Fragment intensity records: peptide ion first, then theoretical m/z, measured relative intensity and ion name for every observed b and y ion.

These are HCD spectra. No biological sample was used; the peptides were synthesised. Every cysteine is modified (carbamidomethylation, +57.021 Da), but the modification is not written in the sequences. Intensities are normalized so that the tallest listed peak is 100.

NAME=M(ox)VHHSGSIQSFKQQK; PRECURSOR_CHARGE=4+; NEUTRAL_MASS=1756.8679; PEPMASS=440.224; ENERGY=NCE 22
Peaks
147.113 11 (y1)
247.111 6 (b2)
261.118 11 (b4++)
384.170 6 (b3)
413.223 39 (y11+++)
433.203 11 (b8++)
458.909 33 (y12+++)
497.232 17 (b9++)
504.595 100 (y13+++)
521.229 11 (b4)
531.325 11 (y4)
537.618 28 (y14+++)
540.748 6 (b10++)
547.304 17 (y9++)
575.814 28 (y10++)
619.330 39 (y11++)
687.860 6 (y12++)
765.425 6 (y6)
$$$$

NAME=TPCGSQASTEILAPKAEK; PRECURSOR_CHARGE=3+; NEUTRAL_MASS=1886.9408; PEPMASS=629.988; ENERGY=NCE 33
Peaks
147.113 8 (y1)
199.108 6 (b2)
276.155 2 (y2)
286.674 7 (y5++)
322.192 6 (y6++)
347.193 12 (y3)
378.734 7 (y7++)
416.160 2 (b4)
435.276 4 (y8++)
475.287 7 (y4)
503.192 5 (b5)
550.322 1 (y10++)
572.340 100 (y5)
631.250 17 (b6)
643.377 69 (y6)
702.288 18 (b7)
756.461 73 (y7)
765.412 4 (y15++)
789.320 10 (b8)
845.427 5 (y16++)
869.545 24 (y8)
890.367 8 (b9)
998.588 11 (y9)
1019.410 30 (b10)
1099.636 6 (y10)
1132.494 9 (b11)
1186.668 4 (y11)
1257.705 1 (y12)
$$$$

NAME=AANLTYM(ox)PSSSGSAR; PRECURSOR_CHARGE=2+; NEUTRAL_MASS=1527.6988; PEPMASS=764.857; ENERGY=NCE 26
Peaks
143.081 2 (b2)
175.119 3 (y1)
246.156 1 (y2)
257.124 28 (b3)
370.208 12 (b4)
390.210 4 (y4)
471.256 11 (b5)
477.242 4 (y5)
529.732 2 (y10++)
564.274 5 (y6)
580.256 2 (y11++)
634.320 4 (b6)
636.798 4 (y12++)
651.306 3 (y7)
693.820 5 (y13++)
748.358 100 (y8)
781.355 13 (b7)
895.394 38 (y9)
1058.457 42 (y10)
1159.505 39 (y11)
1272.589 5 (y12)
$$$$

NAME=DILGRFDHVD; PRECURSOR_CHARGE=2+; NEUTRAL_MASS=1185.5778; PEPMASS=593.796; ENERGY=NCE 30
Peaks
229.118 14 (b2)
233.113 12 (y2)
342.202 2 (b3)
370.172 5 (y3)
399.224 1 (b4)
423.199 1 (y7++)
477.743 100 (b8++)
479.741 12 (y8++)
527.277 25 (b9++)
536.283 13 (y9++)
555.325 2 (b5)
632.267 1 (y5)
702.393 2 (b6)
817.420 28 (b7)
845.390 13 (y7)
954.479 33 (b8)
958.474 17 (y8)
$$$$